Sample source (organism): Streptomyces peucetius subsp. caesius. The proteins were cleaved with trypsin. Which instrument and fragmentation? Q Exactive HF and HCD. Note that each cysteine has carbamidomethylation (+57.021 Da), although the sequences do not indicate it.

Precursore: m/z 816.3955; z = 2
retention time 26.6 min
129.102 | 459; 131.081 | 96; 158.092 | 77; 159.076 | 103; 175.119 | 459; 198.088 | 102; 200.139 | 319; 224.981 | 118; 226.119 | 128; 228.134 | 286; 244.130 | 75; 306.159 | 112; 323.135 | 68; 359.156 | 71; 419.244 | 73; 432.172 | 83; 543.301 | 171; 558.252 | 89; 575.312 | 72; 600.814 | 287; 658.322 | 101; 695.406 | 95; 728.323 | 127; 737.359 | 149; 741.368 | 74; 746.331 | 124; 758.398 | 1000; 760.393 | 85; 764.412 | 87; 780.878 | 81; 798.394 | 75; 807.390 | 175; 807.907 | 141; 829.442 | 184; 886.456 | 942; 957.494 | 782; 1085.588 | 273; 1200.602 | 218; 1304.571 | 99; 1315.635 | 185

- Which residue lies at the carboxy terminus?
  Arginine [R].

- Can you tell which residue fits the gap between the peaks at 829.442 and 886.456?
  A residue mass of 57.021, that of glycine (G), matches the observed gap of 57.014.

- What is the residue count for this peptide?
  Length: 16 residues.

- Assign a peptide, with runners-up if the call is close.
  ASGTN[+0.9840]DKAGAPQNLMR
Assignment confidence: very strong, 99%
Alternatives: none close

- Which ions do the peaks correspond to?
  a_2 at 131.08; y_1-NH3 at 158.09; b_2 at 159.08; y_1 at 175.12; b_3-H2O at 198.09; int. KA at 200.14; int. PQ at 226.12; int. NL at 228.13; int. DK at 244.13; y_2 at 306.16; int. N[+0.9840]DK at 359.16; y_3 at 419.24; b_5 at 432.17; y_10++ at 543.30; y_11++ at 600.81; y_12++ at 658.32; b_8-H2O at 728.32; y_14++ at 737.36; y_6-NH3 at 741.37; b_8 at 746.33; y_6 at 758.40; y_15++ at 780.88; p-H2O++ at 807.39; y_7 at 829.44; y_8 at 886.46; y_9 at 957.49; y_10 at 1085.59; y_12 at 1315.64

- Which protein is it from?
  L-glutamate gamma-semialdehyde dehydrogenase (pruA, A0ABY6IC57), residues 505 to 520.

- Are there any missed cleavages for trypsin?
  Yes, 1; the enzyme did not cut after K7.

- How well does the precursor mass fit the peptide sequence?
  The m/z calculates to 816.3939, so the error is +1.9 ppm.